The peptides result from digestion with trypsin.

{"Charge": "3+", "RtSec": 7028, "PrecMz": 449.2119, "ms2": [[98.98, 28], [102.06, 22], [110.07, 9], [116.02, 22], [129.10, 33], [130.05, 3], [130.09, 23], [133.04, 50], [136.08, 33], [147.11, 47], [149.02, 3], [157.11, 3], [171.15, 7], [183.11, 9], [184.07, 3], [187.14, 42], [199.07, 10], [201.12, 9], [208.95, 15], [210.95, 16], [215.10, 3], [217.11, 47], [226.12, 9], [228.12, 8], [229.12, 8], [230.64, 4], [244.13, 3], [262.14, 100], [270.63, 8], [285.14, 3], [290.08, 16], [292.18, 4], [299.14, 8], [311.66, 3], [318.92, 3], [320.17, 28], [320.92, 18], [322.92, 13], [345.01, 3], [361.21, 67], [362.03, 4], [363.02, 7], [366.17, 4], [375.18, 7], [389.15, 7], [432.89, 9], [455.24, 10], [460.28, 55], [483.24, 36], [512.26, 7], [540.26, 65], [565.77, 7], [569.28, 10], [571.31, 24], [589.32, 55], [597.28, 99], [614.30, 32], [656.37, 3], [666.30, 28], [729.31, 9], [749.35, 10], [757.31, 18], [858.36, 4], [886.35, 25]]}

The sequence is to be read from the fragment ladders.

Precursor record: m/z 449.2119 | charge 3+ | neutral mass 1344.614 Da.

For the y series, read from the C-terminus and start from water plus a proton (19.018):
y1 147.11: +128.09 = K
y2 262.14: +115.03 = D
y3 361.21: +99.07 = V
y4 460.28: +99.07 = V
y5 589.32: +129.04 = E
y6 749.35: +160.03 = C(+57.02)
From the final y ion to the full peptide (MH+): 596.27 = residues not identified by this step

b ladder, starting at 1.007 for a proton, read from the N-terminus:
b2 320.17: +319.16 = possibly R + Y (order not shown)
b3 483.24: +163.07 = Y
b4 540.26: +57.02 = G
b5 597.28: +57.02 = G
b6 757.31: +160.03 = C(+57.02)
b7 886.35: +129.04 = E

Result: [319.16 Da]YGGC[+57.0215]EVVDK, incomplete where a mass is shown.

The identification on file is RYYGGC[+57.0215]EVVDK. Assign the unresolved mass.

Gap 319.16 -> RY (319.164)
Calculated mass 1344.613 Da; observed 1344.614 Da.

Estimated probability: 0.99
Annotated peaks: 102.06 is imm(E) | 129.10 is y1-H2O | 130.09 is y1-NH3 | 133.04 is imm(C(cam)) | 136.08 is imm(Y) | 147.11 is y1 | 201.12 is internal-EV-CO | 215.10 is internal-VD | 229.12 is internal-EV | 230.64 is y4++ | 244.13 is y2-H2O | 262.14 is y2 | 270.63 is b4++ | 290.08 is internal-C[+57.0215]E | 292.18 is a2 | 299.14 is b5++ | 320.17 is b2 | 361.21 is y3 | 366.17 is y6-H2O++ | 375.18 is y6++ | 389.15 is internal-C[+57.0215]EV | 455.24 is a3 | 460.28 is y4 | 483.24 is b3 | 512.26 is a4 | 540.26 is b4 | 569.28 is a5 | 571.31 is y5-H2O | 589.32 is y5 | 597.28 is b5 | 729.31 is a6 | 749.35 is y6 | 757.31 is b6 | 858.36 is a7 | 886.35 is b7